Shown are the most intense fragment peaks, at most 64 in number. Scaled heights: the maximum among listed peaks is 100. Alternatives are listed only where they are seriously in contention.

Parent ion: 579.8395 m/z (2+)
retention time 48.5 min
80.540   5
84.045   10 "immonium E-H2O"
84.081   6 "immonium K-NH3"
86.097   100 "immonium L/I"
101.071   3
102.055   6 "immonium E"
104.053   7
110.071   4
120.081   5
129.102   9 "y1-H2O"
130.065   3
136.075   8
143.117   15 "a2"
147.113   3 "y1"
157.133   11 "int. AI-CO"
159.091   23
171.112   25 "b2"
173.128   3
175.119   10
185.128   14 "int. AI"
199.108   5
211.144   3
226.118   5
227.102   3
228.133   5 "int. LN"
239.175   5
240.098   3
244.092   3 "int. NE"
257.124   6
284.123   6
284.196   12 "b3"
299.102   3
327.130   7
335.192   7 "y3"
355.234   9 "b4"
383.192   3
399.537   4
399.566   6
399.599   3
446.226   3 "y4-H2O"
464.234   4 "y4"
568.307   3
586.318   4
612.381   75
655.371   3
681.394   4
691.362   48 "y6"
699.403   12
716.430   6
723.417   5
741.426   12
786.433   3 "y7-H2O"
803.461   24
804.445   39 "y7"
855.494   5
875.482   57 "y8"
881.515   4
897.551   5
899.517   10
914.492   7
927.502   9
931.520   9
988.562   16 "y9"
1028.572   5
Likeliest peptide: VAIAILNETSK
Confidence in the match: 0.99
Modifications: none | Calculated monoisotopic mass: 1157.6656 Da | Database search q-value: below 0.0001 | Measured neutral mass: 1157.664 Da
Likely interfering peptide: MPQSSLDIIR (2+, m/z 580.31): 175.119 = y1 | 716.430 = y6 | 803.461 = y7 | 931.520 = y8 | 1028.572 = y9

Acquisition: Sample organism: Schistosoma mansoni. The sample: material: esophageal fragment of adult worm; time: adult, 45 days after mouse infection. Protease: trypsin. Instrument for these spectra: Q Exactive HF.